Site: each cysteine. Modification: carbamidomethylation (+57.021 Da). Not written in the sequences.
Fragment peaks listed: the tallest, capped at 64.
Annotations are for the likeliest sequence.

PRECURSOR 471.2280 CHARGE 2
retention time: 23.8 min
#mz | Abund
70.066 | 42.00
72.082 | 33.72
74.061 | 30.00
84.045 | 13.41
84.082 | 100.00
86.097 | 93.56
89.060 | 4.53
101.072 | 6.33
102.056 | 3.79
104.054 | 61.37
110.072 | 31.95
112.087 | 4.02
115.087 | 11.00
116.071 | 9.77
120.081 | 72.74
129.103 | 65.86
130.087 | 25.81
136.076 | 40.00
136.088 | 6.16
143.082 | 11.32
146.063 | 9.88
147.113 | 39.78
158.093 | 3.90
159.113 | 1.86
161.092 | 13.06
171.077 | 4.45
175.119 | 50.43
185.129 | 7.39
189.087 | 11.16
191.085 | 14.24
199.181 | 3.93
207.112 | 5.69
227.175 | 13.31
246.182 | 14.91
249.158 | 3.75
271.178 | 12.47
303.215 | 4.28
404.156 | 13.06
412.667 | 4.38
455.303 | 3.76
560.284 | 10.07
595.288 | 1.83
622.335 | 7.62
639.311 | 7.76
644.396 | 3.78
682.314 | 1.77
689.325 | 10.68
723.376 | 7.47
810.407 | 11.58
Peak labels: immonium K-NH3 84.082, immonium F 120.081, y1-H2O 129.103, immonium M 104.054, y1 147.113, immonium T 74.061, y1-NH3 130.087, a2 191.085, y7 810.407, y5 622.335, y6 723.376, y2 303.215, immonium R-NH3 112.087
Proposed peptide: MSTGFDRK, 98%
Mass error: -2.3 ppm
Bond coverage: 5 of 7
Order not fixed by the main ion series: G4-D6

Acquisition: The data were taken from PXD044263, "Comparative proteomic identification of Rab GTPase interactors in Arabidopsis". The sample under study is from Arabidopsis thaliana. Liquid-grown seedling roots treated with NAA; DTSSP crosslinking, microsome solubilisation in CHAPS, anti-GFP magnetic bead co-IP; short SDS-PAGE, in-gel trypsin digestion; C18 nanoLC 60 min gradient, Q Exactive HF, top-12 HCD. Conditions of this sample: strain: Col-0; material: roots; treatment: naphthyl acetic acid; dose: 5 µM; time: 3 days after treatment (17 days growth); medium: 0.3x Murashige and Skoog, 1% sucrose, liquid; extract: anti-GFP co-immunoprecipitation of crosslinked microsomes. Proteolytic enzyme: trypsin.